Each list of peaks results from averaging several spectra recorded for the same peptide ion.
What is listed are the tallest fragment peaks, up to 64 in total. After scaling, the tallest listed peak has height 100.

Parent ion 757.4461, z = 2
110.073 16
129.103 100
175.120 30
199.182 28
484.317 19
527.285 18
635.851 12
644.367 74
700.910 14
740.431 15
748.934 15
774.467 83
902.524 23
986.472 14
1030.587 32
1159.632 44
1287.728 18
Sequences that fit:
- LIKEQQPLFNKR | 99%
Modifications: none
Formula: C69H116N20O18
Calculated monoisotopic mass: 1512.8776 Da
Bond coverage: 7 of 11
Source protein: Excinuclease cho (cho, P76213)
Location: 98-109
Taxon: Escherichia coli
Fragment annotation: {"175.120": "y1", "774.467": "y6", "902.524": "y7", "1030.587": "y8", "1159.632": "y9", "1287.728": "y10", "644.367": "y10^2", "700.910": "y11^2", "484.317": "b4", "740.431": "b6", "635.851": "y10-NH3^2", "199.182": "a2", "748.934": "precursor-NH3^2"}

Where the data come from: Organism: Escherichia coli. Fragmentation method: HCD.